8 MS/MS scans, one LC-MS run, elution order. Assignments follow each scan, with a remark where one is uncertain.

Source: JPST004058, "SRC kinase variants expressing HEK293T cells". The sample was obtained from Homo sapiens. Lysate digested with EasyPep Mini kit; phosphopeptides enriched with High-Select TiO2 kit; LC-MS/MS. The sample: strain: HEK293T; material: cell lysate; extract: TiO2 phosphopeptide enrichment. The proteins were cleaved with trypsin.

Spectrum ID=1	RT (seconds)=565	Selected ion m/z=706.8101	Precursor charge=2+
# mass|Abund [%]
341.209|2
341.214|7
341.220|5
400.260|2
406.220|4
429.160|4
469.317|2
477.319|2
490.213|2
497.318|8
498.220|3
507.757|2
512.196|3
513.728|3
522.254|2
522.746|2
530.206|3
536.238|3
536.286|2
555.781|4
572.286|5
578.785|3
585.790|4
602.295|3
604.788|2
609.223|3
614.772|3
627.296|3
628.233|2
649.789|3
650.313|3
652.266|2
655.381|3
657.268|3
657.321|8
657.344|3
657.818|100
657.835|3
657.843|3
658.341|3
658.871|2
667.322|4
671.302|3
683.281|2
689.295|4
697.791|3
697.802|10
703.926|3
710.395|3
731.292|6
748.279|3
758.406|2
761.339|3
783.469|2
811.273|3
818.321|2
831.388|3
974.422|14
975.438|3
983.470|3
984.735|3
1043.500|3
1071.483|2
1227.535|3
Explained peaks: 341.220 [y3 +PPK]; 652.266 [y6 +SGS[Phospho]]; 761.339 [b7]; 490.213 [y4-H2O]; 974.422 [b10-H3PO4]; 1071.483 [b11-H3PO4]; 536.238 [b11-H3PO4 2+]; 657.818 [parent-H3PO4 2+]; 697.802 [parent-H2O 2+]
Sequence: RASEDTTSGS[Phospho]PPK (80%); RASEDTTS[Phospho]GSPPK (5%)
Positional isomers that this scan does not fully resolve.
Observed mass: 1411.606 Da

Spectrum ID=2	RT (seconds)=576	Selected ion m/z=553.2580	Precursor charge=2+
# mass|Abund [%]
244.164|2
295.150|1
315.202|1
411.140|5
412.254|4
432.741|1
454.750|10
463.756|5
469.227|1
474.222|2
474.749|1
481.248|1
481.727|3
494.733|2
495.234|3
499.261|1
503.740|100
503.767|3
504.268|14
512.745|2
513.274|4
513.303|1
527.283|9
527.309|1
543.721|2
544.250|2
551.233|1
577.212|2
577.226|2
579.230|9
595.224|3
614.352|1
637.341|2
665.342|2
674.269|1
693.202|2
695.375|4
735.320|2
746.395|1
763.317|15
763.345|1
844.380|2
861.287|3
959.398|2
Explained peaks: 527.283 [y5]; 695.375 [y7 +PA]; 411.140 [b3 +SRS[Phospho]]; 579.230 [b5 +PA]; 844.380 [b8 +PPA]; 959.398 [b9 +D]; 481.248 [b5-H3PO4]; 746.395 [b8-H3PO4]; 551.233 [a5]; 504.268 [parent-H3PO4 2+]; 544.250 [parent-H2O 2+]
Sequence: SRS[Phospho]PAPPADK (65%); S[Phospho]RSPAPPADK (25%)
Positional isomers that this scan does not fully resolve.
Observed mass: 1104.501 Da

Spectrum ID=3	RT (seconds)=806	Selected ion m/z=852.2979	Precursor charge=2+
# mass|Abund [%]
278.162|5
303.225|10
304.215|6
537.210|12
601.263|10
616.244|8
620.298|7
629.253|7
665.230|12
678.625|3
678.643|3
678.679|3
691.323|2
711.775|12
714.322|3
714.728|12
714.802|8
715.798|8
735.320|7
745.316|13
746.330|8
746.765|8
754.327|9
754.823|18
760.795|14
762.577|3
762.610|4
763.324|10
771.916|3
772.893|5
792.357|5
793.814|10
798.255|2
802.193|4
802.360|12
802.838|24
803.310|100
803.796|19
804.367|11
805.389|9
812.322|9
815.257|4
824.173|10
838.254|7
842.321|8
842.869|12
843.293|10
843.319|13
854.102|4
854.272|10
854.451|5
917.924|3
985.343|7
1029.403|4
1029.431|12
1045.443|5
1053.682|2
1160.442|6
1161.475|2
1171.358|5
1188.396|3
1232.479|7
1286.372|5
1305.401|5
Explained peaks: 620.298 [y5]; 735.320 [y6 +D]; 792.357 [y7 +G]; 1286.372 [b11]; 665.230 [y12-H3PO4 2+]; 746.765 [y13-H3PO4 2+]; 1188.396 [b11-H3PO4]; 803.310 [parent-H3PO4 2+]; 843.293 [parent-H2O 2+]
Sequence: LYADS[Phospho]DS[Phospho]GDDSDKR (60%); LY[Phospho]ADS[Phospho]DSGDDSDKR (20%); LY[Phospho]ADSDS[Phospho]GDDSDKR (10%)
Positional isomers that this scan does not fully resolve.
Observed mass: 1702.581 Da

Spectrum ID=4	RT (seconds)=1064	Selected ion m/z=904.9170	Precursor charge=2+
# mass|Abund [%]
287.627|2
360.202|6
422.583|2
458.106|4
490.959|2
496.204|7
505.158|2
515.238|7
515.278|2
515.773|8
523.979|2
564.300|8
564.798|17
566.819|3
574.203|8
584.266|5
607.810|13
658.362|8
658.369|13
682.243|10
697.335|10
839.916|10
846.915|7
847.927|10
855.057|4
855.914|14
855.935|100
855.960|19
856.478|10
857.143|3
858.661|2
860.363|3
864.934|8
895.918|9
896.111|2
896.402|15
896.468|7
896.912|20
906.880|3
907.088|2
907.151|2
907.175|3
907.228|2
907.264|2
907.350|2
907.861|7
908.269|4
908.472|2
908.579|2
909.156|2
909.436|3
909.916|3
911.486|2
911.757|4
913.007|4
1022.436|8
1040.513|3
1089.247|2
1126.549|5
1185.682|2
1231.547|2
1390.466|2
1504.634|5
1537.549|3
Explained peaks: 360.202 [y3 +GQR]; 658.362 [y6 +AIN]; 515.773 [y9 2+ +SRE]; 564.300 [y10 2+ +P]; 515.238 [b5]; 682.243 [b6 +S[Phospho]]; 1022.436 [b9 +PSR]; 584.266 [b6-H3PO4]; 855.935 [parent-H3PO4 2+]; 895.918 [parent-H2O 2+]; 896.402 [parent-NH3 2+]; 896.912 [parent-NH3 2+ isotope]
Sequence: LNSEAS[Phospho]PSREAINGQR (70%); LNS[Phospho]EASPSREAINGQR (20%)
Positional isomers that this scan does not fully resolve.
Observed mass: 1807.819 Da

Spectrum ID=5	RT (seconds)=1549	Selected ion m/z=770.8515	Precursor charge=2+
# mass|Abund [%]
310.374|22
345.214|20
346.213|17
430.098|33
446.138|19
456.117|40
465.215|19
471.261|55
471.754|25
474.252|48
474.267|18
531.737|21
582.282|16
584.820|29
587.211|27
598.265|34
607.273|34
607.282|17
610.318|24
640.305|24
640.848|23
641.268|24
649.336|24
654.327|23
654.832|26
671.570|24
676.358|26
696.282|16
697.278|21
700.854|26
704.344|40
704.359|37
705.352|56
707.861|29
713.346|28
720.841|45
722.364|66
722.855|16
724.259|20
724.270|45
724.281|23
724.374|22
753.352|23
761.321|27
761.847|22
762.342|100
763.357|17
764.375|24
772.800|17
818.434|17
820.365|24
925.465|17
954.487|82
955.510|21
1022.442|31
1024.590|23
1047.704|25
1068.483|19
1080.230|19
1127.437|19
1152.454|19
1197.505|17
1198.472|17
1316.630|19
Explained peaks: 345.214 [y3 +PTK]; 474.252 [y4 +E]; 704.344 [y6 +TE]; 954.487 [y8 +HL]; 584.820 [y10 2+ +TI]; 649.336 [y11 2+ +E]; 587.211 [b4]; 724.270 [b5 +H]; 456.117 [b3-H2O]; 446.138 [a3]; 761.847 [parent-H2O 2+]; 762.342 [parent-NH3 2+]
Sequence: Y[Phospho]ETIHLTEEPTK (98%)
Explained intensity: 27% | Observed mass: 1539.688 Da

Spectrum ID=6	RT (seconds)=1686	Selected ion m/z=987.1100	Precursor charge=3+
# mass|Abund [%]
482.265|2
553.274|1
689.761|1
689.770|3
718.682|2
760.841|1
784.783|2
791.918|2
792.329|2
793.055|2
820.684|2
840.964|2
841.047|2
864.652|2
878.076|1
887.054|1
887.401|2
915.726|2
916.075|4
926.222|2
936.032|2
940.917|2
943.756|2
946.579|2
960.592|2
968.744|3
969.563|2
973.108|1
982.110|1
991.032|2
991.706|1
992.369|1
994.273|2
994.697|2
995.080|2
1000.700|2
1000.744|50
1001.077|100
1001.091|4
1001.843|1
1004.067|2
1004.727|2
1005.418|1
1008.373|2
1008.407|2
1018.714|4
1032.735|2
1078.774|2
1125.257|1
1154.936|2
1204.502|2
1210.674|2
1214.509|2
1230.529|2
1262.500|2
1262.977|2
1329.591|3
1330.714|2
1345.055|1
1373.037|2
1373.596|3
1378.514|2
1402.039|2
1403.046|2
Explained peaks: 553.274 [y4]; 1378.514 [y11]; 689.761 [y11 2+]; 1230.529 [y23 2+]; 1329.591 [y25 2+ +PT]; 915.726 [y26 3+ +S]; 1008.407 [y18-NH3 2+]; 482.265 [b5-H2O]
Sequence: TLSPTPASATAPTSQGIPTS[Phospho]DEEST[Phospho]PKK (25%); TLSPTPASATAPTSQGIPTSDEES[Phospho]T[Phospho]PKK (20%); TLSPTPASATAPTSQGIPT[Phospho]SDEEST[Phospho]PKK (10%); something else (45%)
Positional isomers that this scan does not fully resolve.
Observed mass: 2958.308 Da

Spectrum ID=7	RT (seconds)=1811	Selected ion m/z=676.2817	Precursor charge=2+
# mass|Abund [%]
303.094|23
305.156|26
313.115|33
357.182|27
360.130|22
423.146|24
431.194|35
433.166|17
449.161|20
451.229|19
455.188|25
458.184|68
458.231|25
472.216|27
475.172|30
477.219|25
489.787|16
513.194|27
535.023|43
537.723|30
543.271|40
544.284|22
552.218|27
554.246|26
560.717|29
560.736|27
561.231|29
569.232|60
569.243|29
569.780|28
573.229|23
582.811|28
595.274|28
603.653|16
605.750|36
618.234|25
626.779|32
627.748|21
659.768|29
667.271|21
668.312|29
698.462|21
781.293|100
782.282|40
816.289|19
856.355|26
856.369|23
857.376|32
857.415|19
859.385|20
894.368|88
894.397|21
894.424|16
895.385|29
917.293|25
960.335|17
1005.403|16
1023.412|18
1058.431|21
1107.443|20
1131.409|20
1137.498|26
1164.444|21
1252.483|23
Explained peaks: 451.229 [y3 +EFR]; 781.293 [y5 +Y[Phospho]S]; 894.368 [y6 +I]; 569.232 [y8 2+ +DQ]; 1252.483 [y9 +D]; 458.184 [b4]; 305.156 [y2-NH3]; 1005.403 [y7-NH3]; 560.717 [y8-NH3 2+]; 618.234 [y9-NH3 2+]; 554.246 [b5-NH3]; 667.271 [parent-H2O 2+]
Sequence: VDDQIY[Phospho]SEFR (75%); VDDQIYS[Phospho]EFR (20%)
Positional isomers that this scan does not fully resolve.
Observed mass: 1350.549 Da

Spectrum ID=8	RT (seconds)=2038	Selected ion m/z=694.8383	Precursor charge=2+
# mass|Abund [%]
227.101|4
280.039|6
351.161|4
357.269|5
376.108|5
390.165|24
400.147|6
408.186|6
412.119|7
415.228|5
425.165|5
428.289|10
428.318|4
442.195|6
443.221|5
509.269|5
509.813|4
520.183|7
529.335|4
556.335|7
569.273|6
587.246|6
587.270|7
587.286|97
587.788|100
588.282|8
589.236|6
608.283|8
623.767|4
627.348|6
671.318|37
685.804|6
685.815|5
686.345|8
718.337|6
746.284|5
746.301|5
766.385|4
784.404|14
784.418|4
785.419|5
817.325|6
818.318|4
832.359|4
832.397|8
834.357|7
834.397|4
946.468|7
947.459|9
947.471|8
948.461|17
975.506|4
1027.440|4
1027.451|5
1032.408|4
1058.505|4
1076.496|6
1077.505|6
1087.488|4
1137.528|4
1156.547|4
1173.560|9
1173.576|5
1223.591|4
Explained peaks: 428.289 [y4]; 671.318 [y5 +Y[Phospho]]; 784.404 [y6 +I]; 947.459 [y7 +Y]; 1076.496 [y8 +E]; 1173.560 [y9 +P]; 587.286 [y9 2+]; 442.195 [b4]; 718.337 [b6 +YI]; 1032.408 [b8 +Y[Phospho]A]; 1058.505 [y8-H2O]; 1156.547 [y9-NH3]; 425.165 [b4-NH3]; 587.246 [b5-H2O]; 685.815 [parent-H2O 2+]; 390.165 [int. PEY]; 520.183 [int. YIY[Phospho]]; 746.284 [int. PEYIY[Phospho]]; 587.788 [y9 2+ isotope]; 1077.505 [y8 isotope]
Sequence: TNPEYIY[Phospho]APLK (90%)
Explained intensity: 59% | Observed mass: 1387.662 Da